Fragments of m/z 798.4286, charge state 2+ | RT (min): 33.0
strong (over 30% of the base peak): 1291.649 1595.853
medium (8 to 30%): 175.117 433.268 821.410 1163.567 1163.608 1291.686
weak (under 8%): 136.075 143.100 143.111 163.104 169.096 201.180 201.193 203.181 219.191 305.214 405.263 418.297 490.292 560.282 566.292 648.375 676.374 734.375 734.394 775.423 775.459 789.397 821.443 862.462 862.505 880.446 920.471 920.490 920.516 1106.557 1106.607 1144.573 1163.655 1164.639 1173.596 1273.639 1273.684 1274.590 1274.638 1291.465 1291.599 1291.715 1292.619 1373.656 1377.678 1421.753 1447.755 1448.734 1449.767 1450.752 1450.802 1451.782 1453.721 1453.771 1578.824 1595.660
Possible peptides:
1. [+304.2054]-QGWVSPAYLDR (prob. 0.99)
Formula: C66[13C]7H110N19[15N]O20
Theoretical neutral mass: 1594.8410 Da
Precursor error: +1.0 ppm
Bond coverage: 7 of 10
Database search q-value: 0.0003
Measured neutral mass: 1594.843 Da
Fragment assignments: y1 175.117; y4 566.292; y6 734.375; y7 821.410; y8 920.490; y9 1106.557; y10 1163.567; b1 433.268; b2 490.292; b3 676.374; b4 775.423; b5 862.462; b10 1421.753; a3 648.375; Y immonium 136.075; tag ion 305.214

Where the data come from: Sample from Felis catus. Sample details: time: 7 days post-infection. Protease used: trypsin. Spectrometer: TripleTOF 5600.